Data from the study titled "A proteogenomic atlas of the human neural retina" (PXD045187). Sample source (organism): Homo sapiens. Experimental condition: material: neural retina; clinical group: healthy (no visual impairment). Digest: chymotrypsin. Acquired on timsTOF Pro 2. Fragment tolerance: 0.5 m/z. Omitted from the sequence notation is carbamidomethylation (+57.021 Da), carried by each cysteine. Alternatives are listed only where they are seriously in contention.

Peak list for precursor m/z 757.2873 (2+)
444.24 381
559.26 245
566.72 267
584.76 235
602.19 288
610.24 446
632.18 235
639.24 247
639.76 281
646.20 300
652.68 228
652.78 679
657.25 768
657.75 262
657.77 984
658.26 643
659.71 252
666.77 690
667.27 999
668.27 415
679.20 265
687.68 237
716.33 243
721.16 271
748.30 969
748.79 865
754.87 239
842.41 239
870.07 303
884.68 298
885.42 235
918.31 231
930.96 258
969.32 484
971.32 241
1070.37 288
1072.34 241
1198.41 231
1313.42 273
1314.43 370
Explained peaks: 969.32 (y8), 1070.37 (y9 +T), 1198.41 (y10 +Q), 1313.42 (y11 +D), 657.25 (y11++), 444.24 (b4), 602.19 (b11++), 666.77 (b12++ +E), 1314.43 (b12-H2O), 748.30 (precursor-H2O++)
Interpretation: SLDQTDM[Oxidation]HGDSEY
Confidence: confident, 99%
Competing matches: n/a
PTMs: oxidation on M7
Chemical formula: C60H88N16O28S
Monoisotopic mass: 1512.5675 Da
Precursor mass error: -4.9 ppm
Matched intensity: 30%
Protein: Calreticulin (CALR, P27797)
Location: 116-128
Species: Homo sapiens
Measured neutral mass: 1512.560 Da
Order taken from the database: S1-L2, D6-S11